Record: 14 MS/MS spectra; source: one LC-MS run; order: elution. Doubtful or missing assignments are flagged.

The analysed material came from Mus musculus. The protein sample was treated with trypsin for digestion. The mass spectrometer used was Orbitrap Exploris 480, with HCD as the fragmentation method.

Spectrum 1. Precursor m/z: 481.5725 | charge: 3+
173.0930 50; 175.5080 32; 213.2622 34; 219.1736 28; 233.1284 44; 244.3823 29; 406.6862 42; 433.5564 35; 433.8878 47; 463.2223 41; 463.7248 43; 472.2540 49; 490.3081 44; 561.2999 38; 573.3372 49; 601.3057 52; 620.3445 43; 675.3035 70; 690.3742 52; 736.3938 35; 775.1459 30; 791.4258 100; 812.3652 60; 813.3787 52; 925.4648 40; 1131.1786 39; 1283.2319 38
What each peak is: 675.30: y6, 812.37: y7, 601.31: y10^2, 433.89: y11^3 isotope, 463.72: y8^2 isotope, 406.69: y7^2, 463.22: y8^2, 925.46: y8, 433.56: y11^3
Best candidate: GSPYIIHAEGNER [90%]
Bond coverage: 5 of 12 | Stretches of unproven order: G1-S2, Y4-I5, A8-R13

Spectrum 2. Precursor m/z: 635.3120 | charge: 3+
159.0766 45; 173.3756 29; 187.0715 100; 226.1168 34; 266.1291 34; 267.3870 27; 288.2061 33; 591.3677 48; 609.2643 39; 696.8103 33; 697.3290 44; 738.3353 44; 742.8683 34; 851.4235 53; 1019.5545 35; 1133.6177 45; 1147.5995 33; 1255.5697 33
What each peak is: 187.07: b2, 159.08: a2, 609.26: y5, 696.81: y11^2, 1255.57: y10
Best candidate: GEVLIHQVQYQEMDSK [90%]
Bond coverage: 4 of 15 | Stretches of unproven order: G1-E2, V3-I5, Q7-Q11, E12-K16

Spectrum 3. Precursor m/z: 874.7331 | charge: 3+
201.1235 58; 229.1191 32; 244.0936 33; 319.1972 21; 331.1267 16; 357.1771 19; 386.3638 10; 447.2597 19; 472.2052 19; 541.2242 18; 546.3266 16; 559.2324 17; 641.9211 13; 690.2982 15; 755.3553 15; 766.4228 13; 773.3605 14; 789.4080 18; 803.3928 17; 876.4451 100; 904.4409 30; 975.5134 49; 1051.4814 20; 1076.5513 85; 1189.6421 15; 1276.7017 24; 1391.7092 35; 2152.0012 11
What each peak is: 201.12: a2, 229.12: b2, 904.44: y8, 1051.48: y9, 803.39: y7
Best candidate: VEEANKAEENGSEALM[Oxidation]TLDDQANK [60%]
Apparently also in the isolation window: DIQDSLTVSNEVQTAK, charge 2, m/z 874.44; its peaks: 319.20: y3, 357.18: b3, 447.26: y4, 472.21: b4, 546.33: y5, 789.41: y7, 876.45: y8, 975.51: y9, 1189.64: y11, 1391.71: y13

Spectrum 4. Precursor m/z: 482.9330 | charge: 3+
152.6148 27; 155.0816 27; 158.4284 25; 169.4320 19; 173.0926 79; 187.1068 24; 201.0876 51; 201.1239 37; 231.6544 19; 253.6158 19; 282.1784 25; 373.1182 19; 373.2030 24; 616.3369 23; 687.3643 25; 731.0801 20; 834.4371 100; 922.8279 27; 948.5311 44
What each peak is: 834.44: y7, 173.09: a2, 201.09: b2, 201.12: int. LS, 687.36: y6, 373.20: y3, 187.11: y3^2, 616.34: y5
Best candidate: AELSVIFADKPEK [90%]
Bond coverage: 5 of 12 | Stretches of unproven order: A1-E2, L3-I6, D9-K10, P11-K13

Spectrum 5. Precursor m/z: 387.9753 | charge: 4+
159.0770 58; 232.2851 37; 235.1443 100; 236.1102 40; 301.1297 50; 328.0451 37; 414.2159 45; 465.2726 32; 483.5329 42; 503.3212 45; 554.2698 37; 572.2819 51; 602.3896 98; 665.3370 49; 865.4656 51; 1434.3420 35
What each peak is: 602.39: y5, 159.08: int. SA, 572.28: b5, 301.13: b2, 414.22: b3, 503.32: y4, 554.27: b5-H2O
Best candidate: YHISALYVVDLKK [90%]
Bond coverage: 5 of 12 | Stretches of unproven order: Y1-H2, S4-A5, L6-V8, D10-K13

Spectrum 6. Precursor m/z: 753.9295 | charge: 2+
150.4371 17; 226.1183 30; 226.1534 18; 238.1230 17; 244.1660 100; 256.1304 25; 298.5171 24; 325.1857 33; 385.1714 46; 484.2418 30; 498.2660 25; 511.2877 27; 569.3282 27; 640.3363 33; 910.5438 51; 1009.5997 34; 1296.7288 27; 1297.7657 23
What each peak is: 244.17: y2, 910.54: y9, 385.17: int. PSAE, 1009.60: y10, 325.19: int. VPQ, 640.34: y13-NH3^2, 484.24: int. PSAEV, 226.12: int. PQ, 511.29: int. PQVSV, 1296.73: y13, 256.13: int. PSA, 226.15: y2-H2O
Best candidate: LPSAEVGVPQVSVPK [90%]
Bond coverage: 4 of 14 | Stretches of unproven order: L1-P2, S3-E5, G7-V13, P14-K15

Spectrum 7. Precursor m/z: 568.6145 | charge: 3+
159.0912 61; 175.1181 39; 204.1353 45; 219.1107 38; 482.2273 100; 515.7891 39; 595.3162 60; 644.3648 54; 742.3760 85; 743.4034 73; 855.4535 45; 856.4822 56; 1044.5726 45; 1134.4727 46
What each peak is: 482.23: y4, 742.38: y6, 595.32: y5, 855.45: y7, 204.14: y2, 219.11: b2
Best candidate: FATASADGQIFIYDGK [90%]
Bond coverage: 6 of 15 | Stretches of unproven order: F1-A2, T3-Q9, Y13-D14, G15-K16

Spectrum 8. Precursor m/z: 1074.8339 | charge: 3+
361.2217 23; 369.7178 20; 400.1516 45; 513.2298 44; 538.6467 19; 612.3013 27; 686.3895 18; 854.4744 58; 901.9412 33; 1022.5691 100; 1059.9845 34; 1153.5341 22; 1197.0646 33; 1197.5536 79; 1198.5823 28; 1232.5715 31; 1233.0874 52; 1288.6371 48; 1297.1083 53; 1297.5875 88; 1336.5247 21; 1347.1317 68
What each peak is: 1022.57: y10, 854.47: y8, 1297.11: y24^2, 400.15: b5-H2O, 513.23: b6-H2O, 1197.06: y22^2, 901.94: y17^2, 1232.57: y23^2, 612.30: b7-H2O, 361.22: y3, 1153.53: y21^2, 686.39: y6
Best candidate: ESSGGLVEASTSWEEAQGEEHPAPAPLDVSR [90%]
Bond coverage: 9 of 30 | Stretches of unproven order: E1-V7, T11-E14, E15-H21, P22-A23, P24-A25, P26-D28, V29-R31

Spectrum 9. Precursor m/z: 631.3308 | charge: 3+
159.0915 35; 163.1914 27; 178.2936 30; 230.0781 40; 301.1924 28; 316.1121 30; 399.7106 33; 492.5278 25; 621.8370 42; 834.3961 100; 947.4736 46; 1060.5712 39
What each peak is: 834.40: y8, 947.47: y9, 230.08: b2, 1060.57: y10
Best candidate: NDLGVGYLLLGDNDSAKK [60%]

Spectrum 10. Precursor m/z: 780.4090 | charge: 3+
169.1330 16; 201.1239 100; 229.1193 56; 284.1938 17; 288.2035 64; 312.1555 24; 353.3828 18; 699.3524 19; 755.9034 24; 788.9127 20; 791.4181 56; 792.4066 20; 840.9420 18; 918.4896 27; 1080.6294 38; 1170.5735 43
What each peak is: 201.12: a2, 288.20: y2, 791.42: y14^2, 229.12: b2, 1170.57: y10, 918.49: y8, 755.90: y13^2, 312.16: b3-H2O, 699.35: y12^2, 840.94: y15^2
Best candidate: DITDTLVAINIHDGAHHLDLR [90%]
Bond coverage: 8 of 20 | Stretches of unproven order: D1-I2, T3-L6, N10-I11, H12-D13, G14-D19, L20-R21

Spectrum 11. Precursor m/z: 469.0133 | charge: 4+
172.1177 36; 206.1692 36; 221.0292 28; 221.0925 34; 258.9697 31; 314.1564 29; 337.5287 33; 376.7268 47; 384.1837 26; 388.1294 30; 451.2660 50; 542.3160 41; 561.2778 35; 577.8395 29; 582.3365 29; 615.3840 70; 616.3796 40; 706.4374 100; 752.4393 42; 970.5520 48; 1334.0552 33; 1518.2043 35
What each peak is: 615.38: y5, 970.55: y8, 376.73: y6^2, 752.44: y6, 542.32: y9^2, 577.84: y10^2
Best candidate: LSKDQFALAFHLINQK [90%]
Bond coverage: 5 of 15 | Stretches of unproven order: L1-F6, A9-F10, L12-K16

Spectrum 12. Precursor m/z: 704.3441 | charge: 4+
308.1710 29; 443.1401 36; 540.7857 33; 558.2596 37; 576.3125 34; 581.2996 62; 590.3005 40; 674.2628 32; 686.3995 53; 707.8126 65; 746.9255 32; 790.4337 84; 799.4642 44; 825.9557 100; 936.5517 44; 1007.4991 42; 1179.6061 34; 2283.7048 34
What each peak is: 825.96: y15^2, 790.43: y14^2, 686.40: y6, 799.46: y7, 936.55: y8, 443.14: b4-H2O, 746.93: y13^2, 674.26: b6
Best candidate: ETDDVNFDDIASSENLLHLTANRPK [90%]
Bond coverage: 7 of 24 | Stretches of unproven order: E1-N6, F7-I10, S13-L17, T20-K25

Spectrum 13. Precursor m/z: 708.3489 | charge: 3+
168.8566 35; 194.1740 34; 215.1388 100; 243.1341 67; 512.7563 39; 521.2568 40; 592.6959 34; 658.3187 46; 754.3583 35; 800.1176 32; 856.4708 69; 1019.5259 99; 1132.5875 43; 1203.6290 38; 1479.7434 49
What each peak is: 215.14: a2, 1019.53: y9, 243.13: b2, 1479.74: y13, 658.32: y6, 1132.59: y10, 521.26: y5, 1203.63: y11
Best candidate: IENSAEEFALYVVHTSGEK [90%]
Bond coverage: 7 of 18 | Stretches of unproven order: I1-E2, N3-E6, E7-F8, Y11-V13, T15-K19

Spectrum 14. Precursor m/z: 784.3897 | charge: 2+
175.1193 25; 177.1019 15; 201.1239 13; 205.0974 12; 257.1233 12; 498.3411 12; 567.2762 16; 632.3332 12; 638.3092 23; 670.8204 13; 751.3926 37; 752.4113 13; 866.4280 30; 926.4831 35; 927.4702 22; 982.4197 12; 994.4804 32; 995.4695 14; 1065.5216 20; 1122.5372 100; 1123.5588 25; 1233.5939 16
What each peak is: 1122.54: y10, 751.39: y6, 994.48: y8, 866.43: y7, 175.12: y1, 638.31: y5, 1065.52: y9, 567.28: y4, 177.10: int. GF-CO, 257.12: int. QGA, 205.10: int. GF
Best candidate: LGFQGAQDLANMFR [99%]
Bond coverage: 8 of 13 | Stretches of unproven order: L1-Q4, N11-F13